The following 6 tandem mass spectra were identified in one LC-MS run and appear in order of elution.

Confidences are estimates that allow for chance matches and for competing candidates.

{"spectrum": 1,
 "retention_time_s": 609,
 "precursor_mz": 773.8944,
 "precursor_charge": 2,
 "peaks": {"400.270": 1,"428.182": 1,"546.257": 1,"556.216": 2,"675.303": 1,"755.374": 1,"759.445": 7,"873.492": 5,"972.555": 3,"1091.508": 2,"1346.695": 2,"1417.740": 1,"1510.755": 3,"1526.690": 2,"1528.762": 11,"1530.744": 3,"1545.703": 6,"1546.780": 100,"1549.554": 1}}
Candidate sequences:
1. EAGSTEVNPVYRPK (0.90)
Peak assignments:
y3 400.270
b5-H2O 428.182
y6 759.445
y7 873.492
y8 972.555
y12 1346.695
y13 1417.740
prec 1546.780

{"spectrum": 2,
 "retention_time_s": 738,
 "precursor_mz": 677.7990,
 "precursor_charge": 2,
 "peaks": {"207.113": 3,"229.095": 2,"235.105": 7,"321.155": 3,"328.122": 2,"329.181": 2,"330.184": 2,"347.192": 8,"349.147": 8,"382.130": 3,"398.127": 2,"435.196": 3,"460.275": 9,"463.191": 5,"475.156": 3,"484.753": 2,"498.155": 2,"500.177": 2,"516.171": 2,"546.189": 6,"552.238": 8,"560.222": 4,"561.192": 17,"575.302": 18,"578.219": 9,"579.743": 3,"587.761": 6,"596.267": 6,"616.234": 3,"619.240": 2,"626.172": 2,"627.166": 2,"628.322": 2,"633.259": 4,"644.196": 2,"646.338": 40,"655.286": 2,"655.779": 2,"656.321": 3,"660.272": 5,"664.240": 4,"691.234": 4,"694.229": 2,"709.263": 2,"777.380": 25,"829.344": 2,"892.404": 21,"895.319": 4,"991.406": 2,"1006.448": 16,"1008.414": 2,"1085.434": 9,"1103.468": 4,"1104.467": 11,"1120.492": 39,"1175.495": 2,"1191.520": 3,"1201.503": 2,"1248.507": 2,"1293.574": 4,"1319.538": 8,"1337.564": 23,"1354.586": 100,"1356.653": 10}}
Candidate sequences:
1. YANNDMADLEAK (0.99)
Peak assignments:
a2 207.113
b2 235.105
a3 321.155
y3-H2O 329.181
y3 347.192
b3 349.147
a4 435.196
y4 460.275
b4 463.191
NNDM internal 475.156
y10-NH3++ 552.238
b5-NH3 561.192
y5 575.302
b5 578.219
y11-NH3++ 587.761
y11++ 596.267
y6-H2O 628.322
y6 646.338
b6 709.263
y7 777.380
y8 892.404
b8 895.319
y9 1006.448
b9 1008.414
y10-NH3 1103.468
y10 1120.492
y11 1191.520
prec 1354.586

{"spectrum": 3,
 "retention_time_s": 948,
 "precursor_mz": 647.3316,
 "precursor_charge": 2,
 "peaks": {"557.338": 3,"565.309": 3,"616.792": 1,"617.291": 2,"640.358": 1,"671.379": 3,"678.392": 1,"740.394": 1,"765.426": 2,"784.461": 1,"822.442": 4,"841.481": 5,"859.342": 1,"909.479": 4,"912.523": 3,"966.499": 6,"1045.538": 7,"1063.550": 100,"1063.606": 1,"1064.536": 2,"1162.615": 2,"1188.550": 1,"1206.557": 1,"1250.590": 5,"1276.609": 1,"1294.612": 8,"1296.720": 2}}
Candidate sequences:
1. MVPGSGSINYLR (0.99)
Peak assignments:
y4 565.309
y5 678.392
y6 765.426
y7 822.442
y8 909.479
y9 966.499
y10-H2O 1045.538
y10 1063.550
y11 1162.615

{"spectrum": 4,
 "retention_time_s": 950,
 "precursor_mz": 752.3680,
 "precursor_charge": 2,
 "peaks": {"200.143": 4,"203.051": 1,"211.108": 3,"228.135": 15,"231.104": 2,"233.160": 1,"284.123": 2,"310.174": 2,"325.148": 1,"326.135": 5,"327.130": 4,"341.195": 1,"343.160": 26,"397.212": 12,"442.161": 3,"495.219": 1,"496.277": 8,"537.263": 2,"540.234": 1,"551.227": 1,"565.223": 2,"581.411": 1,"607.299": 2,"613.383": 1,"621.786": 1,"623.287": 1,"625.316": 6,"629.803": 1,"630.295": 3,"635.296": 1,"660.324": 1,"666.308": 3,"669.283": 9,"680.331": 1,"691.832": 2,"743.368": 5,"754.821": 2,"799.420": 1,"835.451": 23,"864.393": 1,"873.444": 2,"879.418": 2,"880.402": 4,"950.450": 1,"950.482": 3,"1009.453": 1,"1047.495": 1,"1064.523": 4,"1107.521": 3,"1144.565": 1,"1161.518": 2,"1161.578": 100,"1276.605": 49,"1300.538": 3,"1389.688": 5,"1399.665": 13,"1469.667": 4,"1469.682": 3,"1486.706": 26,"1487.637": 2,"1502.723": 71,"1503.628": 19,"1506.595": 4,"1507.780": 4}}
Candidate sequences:
1. NLDPNDPIEVSYK (0.99)
Peak assignments:
a2 200.143
b2-NH3 211.108
b2 228.135
y2 310.174
b3-H2O 325.148
b3-NH3 326.135
DPN internal 327.130
b3 343.160
y3 397.212
y4 496.277
PNDPI internal 537.263
y5-H2O 607.299
y5 625.316
y11-H2O++ 629.803
y11-NH3++ 630.295
PNDPIE internal 666.308
b6 669.283
prec-H2O++ 743.368
y7 835.451
b8 879.418
y8 950.482
y9-NH3 1047.495
y9 1064.523
b10 1107.521
y10-NH3 1144.565
y10 1161.578
y11 1276.605
y12 1389.688

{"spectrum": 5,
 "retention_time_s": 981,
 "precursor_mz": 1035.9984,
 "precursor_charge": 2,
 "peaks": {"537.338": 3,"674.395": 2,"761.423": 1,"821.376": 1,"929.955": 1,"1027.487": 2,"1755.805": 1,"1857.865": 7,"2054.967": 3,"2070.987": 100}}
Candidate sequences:
1. NVPILHSSDVMGPDAEAYR (0.90)
Peak assignments:
b5 537.338
b6 674.395
b7 761.423
y7 821.376
prec-NH3++ 1027.487
y17 1857.865
prec 2070.987

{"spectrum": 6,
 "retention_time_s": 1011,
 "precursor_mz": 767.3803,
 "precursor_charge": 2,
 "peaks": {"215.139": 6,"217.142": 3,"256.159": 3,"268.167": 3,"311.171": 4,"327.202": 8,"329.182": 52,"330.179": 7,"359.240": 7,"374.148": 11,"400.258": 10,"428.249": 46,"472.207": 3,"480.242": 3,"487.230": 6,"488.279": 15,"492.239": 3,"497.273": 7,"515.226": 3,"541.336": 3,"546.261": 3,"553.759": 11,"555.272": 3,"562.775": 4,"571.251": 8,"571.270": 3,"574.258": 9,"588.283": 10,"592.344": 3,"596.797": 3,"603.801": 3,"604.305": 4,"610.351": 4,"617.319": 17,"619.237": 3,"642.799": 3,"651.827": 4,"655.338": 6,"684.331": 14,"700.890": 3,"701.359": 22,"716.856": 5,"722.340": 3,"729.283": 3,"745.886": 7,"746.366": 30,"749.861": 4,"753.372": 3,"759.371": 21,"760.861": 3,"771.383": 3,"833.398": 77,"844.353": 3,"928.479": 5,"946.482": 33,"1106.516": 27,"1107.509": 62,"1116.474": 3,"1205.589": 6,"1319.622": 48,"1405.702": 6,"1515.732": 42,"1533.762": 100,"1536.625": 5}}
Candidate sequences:
1. TLNVC(+57.02)LSEEEIAR (0.99)
Peak assignments:
b2 215.139
b3-H2O 311.171
LNV internal 327.202
b3 329.182
y3 359.240
NVC(+57.02) internal 374.148
a4 400.258
b4 428.249
LNVC(+57.02) internal 487.230
y4 488.279
y9++ 553.759
b5-NH3 571.251
b5 588.283
y5 617.319
b6-NH3 684.331
b6 701.359
y12++ 716.856
y6 746.366
y7 833.398
y8-H2O 928.479
y8 946.482
y9 1106.516
y10 1205.589
y11 1319.622
prec 1533.762

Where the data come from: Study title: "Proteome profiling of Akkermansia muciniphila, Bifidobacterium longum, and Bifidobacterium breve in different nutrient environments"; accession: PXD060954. The sample was obtained from Akkermansia muciniphila ATCC BAA-835. The study asks how glycans shape growth and protein expression of Akkermansia muciniphila, Bifidobacterium breve and Bifidobacterium longum in monoculture and pairwise co-culture. Cultures were grown anaerobically for 24 h in BHI base medium alone or with glucose + N-acetylglucosamine, mucin or arabinoxylan, with three biological replicates each, and analysed by label-free proteomics. Experimental condition: strain: ATCC BAA-835; treatment: monoculture; medium: BHI base medium; material: cell pellet; time: 24 h. The proteins were cleaved with trypsin. The peptides were measured on timsTOF Pro.